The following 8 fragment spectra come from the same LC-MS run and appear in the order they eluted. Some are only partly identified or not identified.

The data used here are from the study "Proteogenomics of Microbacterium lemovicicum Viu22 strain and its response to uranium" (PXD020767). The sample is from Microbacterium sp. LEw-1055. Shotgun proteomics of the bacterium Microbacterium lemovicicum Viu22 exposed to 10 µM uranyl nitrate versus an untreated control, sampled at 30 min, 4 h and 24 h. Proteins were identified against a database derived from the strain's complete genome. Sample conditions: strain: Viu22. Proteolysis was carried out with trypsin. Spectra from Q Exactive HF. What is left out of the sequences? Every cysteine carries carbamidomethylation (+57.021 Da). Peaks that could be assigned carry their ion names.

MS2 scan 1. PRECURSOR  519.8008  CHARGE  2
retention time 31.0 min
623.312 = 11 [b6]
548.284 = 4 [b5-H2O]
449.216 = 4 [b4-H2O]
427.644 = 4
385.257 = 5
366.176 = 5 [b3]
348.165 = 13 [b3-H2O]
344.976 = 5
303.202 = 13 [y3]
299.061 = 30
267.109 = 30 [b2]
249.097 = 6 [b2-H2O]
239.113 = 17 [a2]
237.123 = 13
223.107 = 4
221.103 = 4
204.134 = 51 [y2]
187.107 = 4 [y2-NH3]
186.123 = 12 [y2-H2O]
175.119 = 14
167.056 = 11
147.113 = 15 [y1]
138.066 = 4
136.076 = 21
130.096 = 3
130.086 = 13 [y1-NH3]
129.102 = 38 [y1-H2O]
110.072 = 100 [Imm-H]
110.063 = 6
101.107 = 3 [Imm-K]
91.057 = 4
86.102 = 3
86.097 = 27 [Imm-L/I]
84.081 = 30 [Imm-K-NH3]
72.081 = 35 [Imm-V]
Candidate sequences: {"HEVTVGLVGK": 0.99}

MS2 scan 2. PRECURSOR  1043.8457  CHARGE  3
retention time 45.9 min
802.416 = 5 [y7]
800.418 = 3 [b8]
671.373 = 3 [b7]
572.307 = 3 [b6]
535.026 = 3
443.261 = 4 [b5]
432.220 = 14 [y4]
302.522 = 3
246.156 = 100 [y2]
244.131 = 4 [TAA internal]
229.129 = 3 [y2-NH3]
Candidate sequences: {"KTAAAEVETPVVEVAGHEGAEHDVRDADAR": 0.60}

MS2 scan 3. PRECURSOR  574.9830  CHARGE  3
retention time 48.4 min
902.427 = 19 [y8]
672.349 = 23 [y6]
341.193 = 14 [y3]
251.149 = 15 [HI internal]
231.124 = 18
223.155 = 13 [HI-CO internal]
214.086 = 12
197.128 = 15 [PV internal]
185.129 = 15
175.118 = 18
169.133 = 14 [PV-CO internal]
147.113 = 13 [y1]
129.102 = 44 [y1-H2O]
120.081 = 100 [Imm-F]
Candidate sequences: {"KHIPVFVTETMVGHK": 0.90}

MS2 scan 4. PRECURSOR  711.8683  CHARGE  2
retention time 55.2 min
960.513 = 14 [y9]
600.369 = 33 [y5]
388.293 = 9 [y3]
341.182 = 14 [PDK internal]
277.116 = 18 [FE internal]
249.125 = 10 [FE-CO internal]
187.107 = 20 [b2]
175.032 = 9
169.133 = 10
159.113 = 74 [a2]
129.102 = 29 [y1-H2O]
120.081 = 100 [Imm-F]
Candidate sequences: {"SVFESAAMPDKLK": 0.90}

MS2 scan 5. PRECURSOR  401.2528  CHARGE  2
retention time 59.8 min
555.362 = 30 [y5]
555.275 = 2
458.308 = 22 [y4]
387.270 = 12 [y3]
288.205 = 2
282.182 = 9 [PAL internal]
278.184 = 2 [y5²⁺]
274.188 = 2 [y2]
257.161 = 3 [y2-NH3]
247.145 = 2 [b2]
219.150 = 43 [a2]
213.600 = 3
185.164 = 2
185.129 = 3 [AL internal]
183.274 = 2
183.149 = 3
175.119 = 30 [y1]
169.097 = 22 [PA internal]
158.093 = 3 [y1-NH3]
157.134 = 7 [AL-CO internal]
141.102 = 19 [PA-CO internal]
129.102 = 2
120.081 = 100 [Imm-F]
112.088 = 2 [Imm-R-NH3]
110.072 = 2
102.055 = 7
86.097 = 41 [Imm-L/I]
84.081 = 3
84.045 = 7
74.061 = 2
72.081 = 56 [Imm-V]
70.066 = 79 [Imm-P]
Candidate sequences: {"VFPALVR": 0.99}

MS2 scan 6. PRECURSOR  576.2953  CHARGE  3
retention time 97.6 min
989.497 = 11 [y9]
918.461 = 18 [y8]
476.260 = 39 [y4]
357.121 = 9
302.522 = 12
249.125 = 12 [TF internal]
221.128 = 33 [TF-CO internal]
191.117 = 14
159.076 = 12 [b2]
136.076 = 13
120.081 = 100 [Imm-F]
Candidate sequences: {"TGITFAFASAFHPGFR": 0.90}

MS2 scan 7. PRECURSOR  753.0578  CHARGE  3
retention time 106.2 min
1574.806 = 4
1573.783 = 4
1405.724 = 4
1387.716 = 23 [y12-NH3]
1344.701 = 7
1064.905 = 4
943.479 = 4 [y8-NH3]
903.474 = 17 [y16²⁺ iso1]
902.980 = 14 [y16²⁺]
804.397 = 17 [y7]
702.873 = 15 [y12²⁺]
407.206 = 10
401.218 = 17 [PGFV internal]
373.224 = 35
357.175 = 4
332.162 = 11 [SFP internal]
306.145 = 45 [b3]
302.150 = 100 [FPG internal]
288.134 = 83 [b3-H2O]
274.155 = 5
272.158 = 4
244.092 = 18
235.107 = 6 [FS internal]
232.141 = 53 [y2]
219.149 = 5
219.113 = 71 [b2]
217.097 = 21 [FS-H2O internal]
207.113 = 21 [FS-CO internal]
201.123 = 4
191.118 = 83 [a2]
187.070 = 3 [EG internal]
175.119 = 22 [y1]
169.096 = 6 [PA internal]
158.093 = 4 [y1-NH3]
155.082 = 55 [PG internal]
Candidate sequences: {"AFSFPGFVPAYIRPQFAEGR": 0.90}

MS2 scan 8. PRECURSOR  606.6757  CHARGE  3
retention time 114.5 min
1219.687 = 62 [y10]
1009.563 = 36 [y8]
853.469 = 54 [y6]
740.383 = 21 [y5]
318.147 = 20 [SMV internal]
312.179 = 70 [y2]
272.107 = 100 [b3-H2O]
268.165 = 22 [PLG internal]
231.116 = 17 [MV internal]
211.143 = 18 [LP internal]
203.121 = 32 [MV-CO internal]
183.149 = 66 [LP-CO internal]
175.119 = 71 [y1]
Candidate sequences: {"ASMVLPPLGVLWLEHR": 0.90}